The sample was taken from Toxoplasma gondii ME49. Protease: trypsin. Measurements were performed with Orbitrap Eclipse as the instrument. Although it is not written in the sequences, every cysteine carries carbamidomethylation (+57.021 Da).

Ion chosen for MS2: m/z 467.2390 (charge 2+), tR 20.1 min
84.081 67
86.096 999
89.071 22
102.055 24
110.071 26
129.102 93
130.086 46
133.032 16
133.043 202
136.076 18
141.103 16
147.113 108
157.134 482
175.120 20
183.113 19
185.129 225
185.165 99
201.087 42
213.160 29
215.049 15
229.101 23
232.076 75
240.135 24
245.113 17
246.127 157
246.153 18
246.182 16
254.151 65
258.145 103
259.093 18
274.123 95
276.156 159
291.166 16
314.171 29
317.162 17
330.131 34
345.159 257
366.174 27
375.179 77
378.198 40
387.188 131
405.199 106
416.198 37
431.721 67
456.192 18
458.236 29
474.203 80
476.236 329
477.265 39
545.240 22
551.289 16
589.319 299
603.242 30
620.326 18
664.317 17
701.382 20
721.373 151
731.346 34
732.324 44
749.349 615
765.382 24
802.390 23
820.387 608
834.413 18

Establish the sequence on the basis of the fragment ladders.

The precursor has m/z 467.2390 and charge 2+, which gives a neutral mass of 932.463 Da.

y series, C-terminal end first, starting from the mass of water plus a proton (19.018):
y1 147.113: +128.095 = K
y2 276.156: +129.043 = E
y3 405.199: +129.043 = E
y4 476.236: +71.037 = A
y5 589.319: +113.083 = L/I
y6 749.349: +160.030 = C(+57.02)
y7 820.387: +71.038 = A
From the final y ion to the whole peptide (MH+): 113.08 = L/I

Reading the b ions from the N-terminus, with a proton (1.007) as the start:
b2 185.129: +184.122 = tentatively A + L/I, order unknown
b3 345.159: +160.030 = C(+57.02)

Peptide matched to the spectrum: LACLAEEK, computed mass 932.464 Da. Note that the steps do not separate L from I.

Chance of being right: 99%
Ions assigned: 84.081 (imm. K-NH3), 86.096 (imm. L/I), 102.055 (imm. E), 129.102 (y1-H2O), 130.086 (y1-NH3), 133.043 (imm. C(cam)), 147.113 (y1), 157.134 (a2), 185.129 (b2), 201.087 (int AE), 232.076 (int AC), 246.127 (int CL-CO), 258.145 (y2-H2O), 259.093 (int EE), 274.123 (int CL), 276.156 (y2), 314.171 (int LAE), 317.162 (a3), 330.131 (int AEE), 345.159 (b3), 366.174 (y6-H2O^2), 375.179 (y6^2), 387.188 (y3-H2O), 405.199 (y3), 416.198 (int ACLA), 474.203 (int CLAE), 476.236 (y4), 589.319 (y5), 731.346 (y6-H2O), 732.324 (y6-NH3), 749.349 (y6), 820.387 (y7)